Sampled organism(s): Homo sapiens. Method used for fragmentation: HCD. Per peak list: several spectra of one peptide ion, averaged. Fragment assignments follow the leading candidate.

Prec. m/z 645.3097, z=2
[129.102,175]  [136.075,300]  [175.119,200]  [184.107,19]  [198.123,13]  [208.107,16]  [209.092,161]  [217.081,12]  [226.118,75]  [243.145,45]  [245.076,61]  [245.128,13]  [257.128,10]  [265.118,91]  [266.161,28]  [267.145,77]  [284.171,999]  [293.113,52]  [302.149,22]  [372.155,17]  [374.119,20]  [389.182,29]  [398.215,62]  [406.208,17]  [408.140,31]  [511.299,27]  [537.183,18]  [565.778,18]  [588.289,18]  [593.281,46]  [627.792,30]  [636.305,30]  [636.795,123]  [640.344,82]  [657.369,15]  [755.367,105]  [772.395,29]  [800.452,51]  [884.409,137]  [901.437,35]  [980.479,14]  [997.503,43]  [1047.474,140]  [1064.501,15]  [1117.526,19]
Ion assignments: y2 +KH at 284.171, y3 +N at 398.215, y4 +I at 511.299, y5 +E at 640.344, y6 +D at 755.367, y7 +E at 884.409, y8 +Y at 1047.474, y9^2 +K at 588.289, b2 +NK at 243.145, b3 +Y at 406.208, y2-H2O at 266.161, y2-NH3 at 267.145, b2-NH3 at 226.118, b3-NH3 at 389.182, b9-NH3 at 1117.526, parent-H2O^2 at 636.305, parent-NH3^2 at 636.795, int(ED-CO) at 217.081, int(ED) at 245.076, int(YE-CO) at 265.118, int(YE) at 293.113, int(EDE) at 374.119, int(YED) at 408.140, int(YEDE) at 537.183, immonium Y at 136.075
Ranking:
1. NKYEDEINKH (99%)
Modifications: none
Elemental formula: C55H84N16O20
Monoisotopic mass: 1288.6048 Da
Source protein: Keratin, type II cytoskeletal 79 (KRT79, Q5XKE5)
Taxon: Homo sapiens
Stretches of unproven order: K9-H10